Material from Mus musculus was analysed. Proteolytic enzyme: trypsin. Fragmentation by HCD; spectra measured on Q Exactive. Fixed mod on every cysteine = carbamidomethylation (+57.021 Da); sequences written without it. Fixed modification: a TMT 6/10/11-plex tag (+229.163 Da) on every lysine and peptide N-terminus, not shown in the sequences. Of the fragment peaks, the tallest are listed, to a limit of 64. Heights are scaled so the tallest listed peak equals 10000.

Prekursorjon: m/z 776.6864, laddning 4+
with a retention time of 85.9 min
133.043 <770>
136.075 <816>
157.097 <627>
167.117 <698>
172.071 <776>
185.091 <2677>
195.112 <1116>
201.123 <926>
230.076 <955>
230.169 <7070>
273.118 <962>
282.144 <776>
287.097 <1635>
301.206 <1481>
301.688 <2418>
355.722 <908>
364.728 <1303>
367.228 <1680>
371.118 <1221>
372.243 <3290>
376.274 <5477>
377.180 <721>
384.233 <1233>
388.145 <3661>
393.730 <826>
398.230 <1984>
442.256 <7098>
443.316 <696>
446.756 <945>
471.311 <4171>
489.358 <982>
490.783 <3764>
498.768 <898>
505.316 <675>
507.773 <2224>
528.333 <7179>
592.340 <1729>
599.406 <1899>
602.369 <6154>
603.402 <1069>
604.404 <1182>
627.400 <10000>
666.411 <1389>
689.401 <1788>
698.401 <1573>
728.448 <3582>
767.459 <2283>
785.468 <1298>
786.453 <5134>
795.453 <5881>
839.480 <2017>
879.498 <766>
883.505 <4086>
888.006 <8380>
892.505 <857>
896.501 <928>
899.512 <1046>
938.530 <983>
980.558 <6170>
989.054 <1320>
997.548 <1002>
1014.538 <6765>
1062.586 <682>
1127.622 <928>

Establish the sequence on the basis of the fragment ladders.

Charge 4+ and m/z 776.6864 put the neutral mass of the precursor at 3102.716 Da.

y fragments, read from the C-terminus, starting with one water and one proton (19.018):
y1 376.274: +357.256 = K(+229.16)
y2 505.316: +129.042 = E
y3 602.369: +97.053 = P
y4 689.401: +87.032 = S
y5 786.453: +97.052 = P
y6 883.505: +97.052 = P
y7 980.558: +97.053 = P
Taking the last y ion from MH+ leaves 2123.17 = a gap (residues unknown)

b ladder from the N-terminus, baseline proton = 1.007:
b1 301.206: +300.199 = A with the terminal +229.16
b2 372.243: +71.037 = A
b3 471.311: +99.068 = V
b4 528.333: +57.022 = G
b5 627.400: +99.067 = V
b6 728.448: +101.048 = T
b7 785.468: +57.020 = G
b8 899.512: +114.044 = N
b9 1014.538: +115.026 = D
b10 1127.622: +113.084 = L/I

Between the cleavages of b 1127.622 and y 980.558, by the precursor mass: 996.55 = a gap (residues unknown)

These steps get as far as AAVGVTGNDL(996.55 Da)PPPSPEK, leaving the gaps open. Leu and Ile weigh the same, so both are written L.

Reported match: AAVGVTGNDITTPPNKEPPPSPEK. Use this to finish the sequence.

996.55 = TTPPNK[TMT6plex]E (calculated 996.544)
Total: 3102.717 Da calculated, 3102.716 Da from the precursor.

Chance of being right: 0.99
What each peak is: 376.27: y1, 505.32: y2, 602.37: y3, 301.69: y3^2, 689.40: y4, 786.45: y5, 393.73: y5^2, 883.51: y6, 442.26: y6^2, 980.56: y7, 490.78: y7^2, 839.48: y11^2, 888.01: y12^2, 592.34: y12^3, 938.53: y13^2, 989.05: y14^2, 301.21: b1, 372.24: b2, 471.31: b3, 528.33: b4, 627.40: b5, 728.45: b6, 785.47: b7, 899.51: b8, 1014.54: b9, 1127.62: b10, 1062.59: b17^2, 879.50: y12-NH3^2, 767.46: b7-H2O, 443.32: a3, 599.41: a5, 157.10: internal VG, 167.12: internal PP-CO, 172.07: internal GN, 185.09: internal PS, 195.11: internal PP, 201.12: internal VT, 230.08: internal ND, 273.12: internal TGN, 282.14: internal PPS, 287.10: internal GND, 388.15: internal TGND, 666.41: internal PPNK, 698.40: internal PNKE, 795.45: internal PPNKE, 892.51: internal PPNKEP, 230.17: cleaved tag